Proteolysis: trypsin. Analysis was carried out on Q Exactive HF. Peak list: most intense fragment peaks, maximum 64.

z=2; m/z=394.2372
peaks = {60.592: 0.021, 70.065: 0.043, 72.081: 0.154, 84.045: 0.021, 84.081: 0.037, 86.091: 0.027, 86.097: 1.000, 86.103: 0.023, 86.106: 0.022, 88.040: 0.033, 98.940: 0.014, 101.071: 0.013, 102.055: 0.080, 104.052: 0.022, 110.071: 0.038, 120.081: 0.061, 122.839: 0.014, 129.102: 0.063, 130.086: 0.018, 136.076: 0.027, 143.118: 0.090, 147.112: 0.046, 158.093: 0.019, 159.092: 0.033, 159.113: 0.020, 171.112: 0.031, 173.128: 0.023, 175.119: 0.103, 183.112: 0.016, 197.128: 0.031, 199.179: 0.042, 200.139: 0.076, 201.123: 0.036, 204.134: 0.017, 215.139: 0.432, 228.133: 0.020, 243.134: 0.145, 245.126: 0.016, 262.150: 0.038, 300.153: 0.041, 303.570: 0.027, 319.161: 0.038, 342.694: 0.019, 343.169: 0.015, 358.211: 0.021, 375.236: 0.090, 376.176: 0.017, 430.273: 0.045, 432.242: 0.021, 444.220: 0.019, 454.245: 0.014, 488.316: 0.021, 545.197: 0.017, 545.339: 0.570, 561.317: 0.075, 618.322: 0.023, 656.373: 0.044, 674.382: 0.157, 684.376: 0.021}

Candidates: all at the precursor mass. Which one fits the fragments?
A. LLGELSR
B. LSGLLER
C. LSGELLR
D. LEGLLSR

The peptide is LEGLLSR (D). Matched ions (b and y): 4 for A, 3 for B, 3 for C and 8 for D.

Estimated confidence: 98%
Fragment matches: 84.045: E-H2O immonium | 86.097: L/I immonium | 102.055: E immonium | 143.118: internal-GL-CO | 158.093: y1-NH3 | 171.112: internal-GL | 173.128: internal-LS-CO | 175.119: y1 | 183.112: internal-LS-H2O | 201.123: internal-LS | 215.139: a2 | 243.134: b2 | 245.126: y2-NH3 | 262.150: y2 | 300.153: b3 | 358.211: y3-NH3 | 375.236: y3 | 488.316: y4 | 545.339: y5 | 656.373: y6-H2O | 674.382: y6